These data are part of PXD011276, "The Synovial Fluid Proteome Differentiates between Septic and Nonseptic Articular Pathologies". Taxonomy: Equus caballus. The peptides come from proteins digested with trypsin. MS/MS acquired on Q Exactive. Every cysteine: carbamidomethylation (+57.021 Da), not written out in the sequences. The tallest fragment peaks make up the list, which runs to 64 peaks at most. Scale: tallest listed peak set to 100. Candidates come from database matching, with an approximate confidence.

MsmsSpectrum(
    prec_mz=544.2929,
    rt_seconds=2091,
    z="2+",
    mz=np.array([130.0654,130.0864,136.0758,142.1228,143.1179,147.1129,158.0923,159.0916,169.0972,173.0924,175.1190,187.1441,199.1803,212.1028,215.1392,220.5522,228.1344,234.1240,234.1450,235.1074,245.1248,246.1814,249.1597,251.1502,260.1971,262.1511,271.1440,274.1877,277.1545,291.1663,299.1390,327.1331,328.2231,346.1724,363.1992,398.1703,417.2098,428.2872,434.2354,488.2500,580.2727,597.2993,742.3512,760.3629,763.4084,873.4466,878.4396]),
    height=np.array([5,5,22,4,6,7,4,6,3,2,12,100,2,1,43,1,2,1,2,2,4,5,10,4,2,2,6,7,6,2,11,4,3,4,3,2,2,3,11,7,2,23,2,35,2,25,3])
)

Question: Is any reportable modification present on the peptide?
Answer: The answer is no.

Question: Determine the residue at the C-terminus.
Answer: Residue: arginine (R).

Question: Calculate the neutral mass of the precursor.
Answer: 1086.571 Da, where the mass equals 2 times (m/z − 1.00728).

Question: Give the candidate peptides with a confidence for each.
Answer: {"TLIYYATSR": "99%"}

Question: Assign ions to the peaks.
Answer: 136.0758 [imm Y] | 158.0923 [y1-NH3] | 173.0924 [internal AT] | 175.1190 [y1] | 187.1441 [a2] | 215.1392 [b2] | 235.1074 [internal YA] | 245.1248 [y2-NH3] | 249.1597 [internal IY-CO] | 262.1511 [y2] | 277.1545 [internal IY] | 299.1390 [internal YY-CO] | 327.1331 [internal YY] | 328.2231 [b3] | 346.1724 [y3-NH3] | 363.1992 [y3] | 398.1703 [internal YYA] | 417.2098 [y4-NH3] | 434.2354 [y4] | 580.2727 [y5-NH3] | 597.2993 [y5] | 742.3512 [y6-H2O] | 760.3629 [y6] | 873.4466 [y7]

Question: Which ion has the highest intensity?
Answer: The identity of the m/z 187.1441 peak is a2: the first 2 residues (TL), charge 1+, minus CO.

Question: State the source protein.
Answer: Immmunoglobulin lambda light chain variable region (IGL, A0A0A1E944), residues 67 to 75.

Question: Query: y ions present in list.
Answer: y1, y2, y3, y4, y5, y6 and y7.